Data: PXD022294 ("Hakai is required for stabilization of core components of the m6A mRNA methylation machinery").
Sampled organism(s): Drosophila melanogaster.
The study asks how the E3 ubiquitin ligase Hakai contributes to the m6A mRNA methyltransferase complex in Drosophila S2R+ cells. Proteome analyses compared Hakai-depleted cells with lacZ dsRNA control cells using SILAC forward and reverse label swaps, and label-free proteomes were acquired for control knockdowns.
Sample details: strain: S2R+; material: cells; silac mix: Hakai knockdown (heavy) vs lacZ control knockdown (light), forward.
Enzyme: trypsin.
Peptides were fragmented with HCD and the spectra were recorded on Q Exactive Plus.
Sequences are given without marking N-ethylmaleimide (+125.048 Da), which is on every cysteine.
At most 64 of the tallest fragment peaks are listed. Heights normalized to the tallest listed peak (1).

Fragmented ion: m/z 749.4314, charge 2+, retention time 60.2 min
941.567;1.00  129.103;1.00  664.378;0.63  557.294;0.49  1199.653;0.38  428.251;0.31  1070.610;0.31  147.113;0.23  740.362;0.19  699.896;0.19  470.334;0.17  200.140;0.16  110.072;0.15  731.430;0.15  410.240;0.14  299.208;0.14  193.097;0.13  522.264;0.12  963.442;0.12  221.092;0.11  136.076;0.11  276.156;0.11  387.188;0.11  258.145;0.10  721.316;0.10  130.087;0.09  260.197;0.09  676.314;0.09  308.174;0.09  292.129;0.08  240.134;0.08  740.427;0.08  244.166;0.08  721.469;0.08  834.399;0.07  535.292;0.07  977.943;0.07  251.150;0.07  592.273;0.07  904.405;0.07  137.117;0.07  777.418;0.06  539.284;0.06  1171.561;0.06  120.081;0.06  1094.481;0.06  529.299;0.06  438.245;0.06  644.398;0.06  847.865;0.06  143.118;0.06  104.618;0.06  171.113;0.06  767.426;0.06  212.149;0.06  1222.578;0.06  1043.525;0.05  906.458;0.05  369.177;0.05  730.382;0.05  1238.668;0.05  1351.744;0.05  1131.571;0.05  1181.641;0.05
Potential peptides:
1. VAKEEPISSSPLLK: 0.99
Modified residues: none | Calculated mass: 1496.8450 Da | Mass error: +2.2 ppm | Matched intensity: 70% | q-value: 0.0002 | From protein: Dynactin subunit 4 (DCTN4-p62, Q7K130) | Residues: 372-385 | Protein's organism: Drosophila melanogaster | Neutral mass: 1496.848 Da
Peak annotations:
941.567;1.00[y9]  129.103;1.00[y1-18]  664.378;0.63[y12^2+]  557.294;0.49[b5]  1199.653;0.38[y11]  428.251;0.31[b4]  1070.610;0.31[y10]  147.113;0.23[y1]  740.362;0.19[?]  699.896;0.19[y13^2+]  470.334;0.17[y4]  200.140;0.16[int AK]  110.072;0.15[?]  731.430;0.15[y7]  410.240;0.14[b4-18]  299.208;0.14[b3]  193.097;0.13[?]  522.264;0.12[?]  963.442;0.12[?]  221.092;0.11[?]  136.076;0.11[?]  276.156;0.11[?]  387.188;0.11[int KEE]  258.145;0.10[int KE]  721.316;0.10[?]  130.087;0.09[y1-17]  260.197;0.09[y2]  676.314;0.09[?]  308.174;0.09[?]  292.129;0.08[?]  240.134;0.08[int KE-18]  740.427;0.08[parent-18^2+]  244.166;0.08[?]  721.469;0.08[?]  834.399;0.07[?]  535.292;0.07[?]  977.943;0.07[?]  251.150;0.07[?]  592.273;0.07[?]  904.405;0.07[?]  137.117;0.07[?]  777.418;0.06[?]  539.284;0.06[b5-18]  1171.561;0.06[?]  120.081;0.06[?]  1094.481;0.06[?]  529.299;0.06[a5]  438.245;0.06[?]  644.398;0.06[y6]  847.865;0.06[?]  143.118;0.06[a2]  104.618;0.06[?]  171.113;0.06[b2]  767.426;0.06[b7]  212.149;0.06[?]  1222.578;0.06[?]  1043.525;0.05[?]  906.458;0.05[?]  369.177;0.05[int KEE-18]  730.382;0.05[?]  1238.668;0.05[b12]  1351.744;0.05[b13]  1131.571;0.05[?]  1181.641;0.05[y11-18]